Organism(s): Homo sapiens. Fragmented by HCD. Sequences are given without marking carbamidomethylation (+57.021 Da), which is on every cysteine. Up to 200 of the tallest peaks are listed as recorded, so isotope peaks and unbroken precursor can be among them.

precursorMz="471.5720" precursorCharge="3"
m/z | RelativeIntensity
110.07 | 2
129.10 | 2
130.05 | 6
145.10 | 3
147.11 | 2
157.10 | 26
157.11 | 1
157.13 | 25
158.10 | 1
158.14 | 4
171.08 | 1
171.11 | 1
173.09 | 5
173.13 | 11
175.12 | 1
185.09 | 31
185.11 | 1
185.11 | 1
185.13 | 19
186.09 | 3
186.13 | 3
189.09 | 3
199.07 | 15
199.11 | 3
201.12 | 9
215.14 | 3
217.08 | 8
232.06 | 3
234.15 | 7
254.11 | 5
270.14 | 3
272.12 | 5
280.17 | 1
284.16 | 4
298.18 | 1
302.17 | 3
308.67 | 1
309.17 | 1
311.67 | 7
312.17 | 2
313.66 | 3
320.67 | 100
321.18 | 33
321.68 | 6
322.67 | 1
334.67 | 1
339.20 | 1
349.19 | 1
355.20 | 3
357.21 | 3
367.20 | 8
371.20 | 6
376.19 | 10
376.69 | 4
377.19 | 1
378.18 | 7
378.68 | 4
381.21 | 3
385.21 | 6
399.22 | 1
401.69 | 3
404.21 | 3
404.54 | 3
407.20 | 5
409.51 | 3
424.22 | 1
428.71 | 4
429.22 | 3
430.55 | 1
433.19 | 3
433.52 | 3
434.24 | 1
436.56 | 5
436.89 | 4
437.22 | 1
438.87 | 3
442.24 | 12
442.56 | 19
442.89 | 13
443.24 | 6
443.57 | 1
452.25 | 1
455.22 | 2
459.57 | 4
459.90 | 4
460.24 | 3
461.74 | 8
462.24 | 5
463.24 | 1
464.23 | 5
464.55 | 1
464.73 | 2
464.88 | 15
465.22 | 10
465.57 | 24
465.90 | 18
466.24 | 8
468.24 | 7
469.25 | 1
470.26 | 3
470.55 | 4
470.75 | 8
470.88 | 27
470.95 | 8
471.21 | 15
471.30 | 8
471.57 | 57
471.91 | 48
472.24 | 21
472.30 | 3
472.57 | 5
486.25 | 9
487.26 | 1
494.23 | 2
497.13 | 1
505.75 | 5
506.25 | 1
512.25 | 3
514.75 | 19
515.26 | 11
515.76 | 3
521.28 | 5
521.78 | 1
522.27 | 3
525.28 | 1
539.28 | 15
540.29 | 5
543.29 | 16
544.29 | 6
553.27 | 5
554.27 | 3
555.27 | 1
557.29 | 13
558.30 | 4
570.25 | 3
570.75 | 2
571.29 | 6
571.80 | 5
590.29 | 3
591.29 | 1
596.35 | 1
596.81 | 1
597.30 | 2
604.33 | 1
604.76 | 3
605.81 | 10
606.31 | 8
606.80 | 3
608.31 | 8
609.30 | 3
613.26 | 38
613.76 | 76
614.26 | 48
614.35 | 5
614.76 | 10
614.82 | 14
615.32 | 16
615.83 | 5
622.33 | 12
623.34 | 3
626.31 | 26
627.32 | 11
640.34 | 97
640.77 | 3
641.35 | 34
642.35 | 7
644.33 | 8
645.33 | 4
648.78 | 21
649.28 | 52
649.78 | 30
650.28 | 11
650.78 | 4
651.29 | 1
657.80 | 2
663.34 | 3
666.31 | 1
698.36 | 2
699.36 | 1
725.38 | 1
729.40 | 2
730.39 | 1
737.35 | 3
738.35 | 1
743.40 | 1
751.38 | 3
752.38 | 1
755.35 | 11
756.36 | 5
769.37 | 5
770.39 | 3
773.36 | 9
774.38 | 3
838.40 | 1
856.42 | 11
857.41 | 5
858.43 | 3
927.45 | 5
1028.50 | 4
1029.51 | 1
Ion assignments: 110.07 is imm H | 129.10 is y1-H2O | 145.10 is int(TA-CO) | 147.11 is y1 | 157.10 is a2 | 158.10 is a2 iso1 | 171.11 is int(PT-CO) | 173.09 is int(TA) | 173.13 is int(SL-CO) | 185.09 is b2 | 189.09 is int(SE-CO) | 199.07 is int(SE-H2O) | 199.11 is int(PT) | 201.12 is int(SL) | 215.14 is int(LT) | 217.08 is int(SE) | 234.15 is y2 | 254.11 is b3-H2O | 270.14 is int(PTA) | 272.12 is b3 | 280.17 is int(PSL-H2O) | 284.16 is int(SLT-H2O) | 298.18 is int(PSL) | 302.17 is int(SLT) | 311.67 is y6-H2O^2 | 312.17 is y6-H2O^2 iso1 | 320.67 is y6^2 | 321.18 is y6^2 iso1 | 321.68 is y6^2 iso2 | 357.21 is a4 | 367.20 is b4-H2O | 371.20 is y3 | 376.19 is y7-H2O^2 | 376.69 is y7-H2O^2 iso1 | 377.19 is y7-H2O^2 iso2 | 385.21 is b4 | 399.22 is int(PSLT) | 407.20 is int(PTAH) | 428.71 is y8^2 | 429.22 is y8^2 iso1 | 442.24 is y4 | 442.56 is y13^3 | 442.89 is y13^3 iso1 | 455.22 is y9-H2O^2 | 464.23 is y9^2 | 464.73 is y9^2 iso1 | 465.57 is prec-H2O^3 | 465.90 is prec-H2O^3 iso1 | 466.24 is prec-H2O^3 iso2 | 468.24 is b5-H2O | 469.25 is b5-H2O iso1 | 470.26 is int(PSLTA) | 471.57 is prec^3 | 471.91 is prec^3 iso1 | 472.24 is prec^3 iso2 | 472.57 is prec^3 iso3 | 486.25 is b5 | 487.26 is b5 iso1 | 494.23 is int(PTAHS) | 505.75 is y10-H2O^2 | 506.25 is y10-H2O^2 iso1 | 514.75 is y10^2 | 515.26 is y10^2 iso1 | 515.76 is y10^2 iso2 | 525.28 is y5-H2O | 539.28 is b6-H2O | 540.29 is b6-H2O iso1 | 543.29 is y5 | 544.29 is y5 iso1 | 557.29 is b6 | 558.30 is b6 iso1 | 571.29 is y11^2 | 571.80 is y11^2 iso1 | 590.29 is b12^2 | 605.81 is y12-H2O^2 | 606.31 is y12-H2O^2 iso1 | 614.82 is y12^2 | 615.32 is y12^2 iso1 | 622.33 is y6-H2O | 623.34 is y6-H2O iso1 | 626.31 is b7-H2O | 627.32 is b7-H2O iso1 | 640.34 is y6 | 641.35 is y6 iso1 | 642.35 is y6 iso2 | 644.33 is b7 | 645.33 is b7 iso1 | 663.34 is y13^2 | 751.38 is y7-H2O | 752.38 is y7-H2O iso1 | 755.35 is b8-H2O | 756.36 is b8-H2O iso1 | 773.36 is b8 | 838.40 is y8-H2O | 856.42 is y8 | 927.45 is y9 | 1028.50 is y10 | 1029.51 is y10 iso1
Leading candidate: SPSLTASEPTAHSK (99%)
Modifications: none | Molecular formula: C59H97N17O23 | Precursor error: -0.1 ppm | Explained intensity: 61% | Cleavages seen: 13 of 13 | Observed mass: 1411.694 Da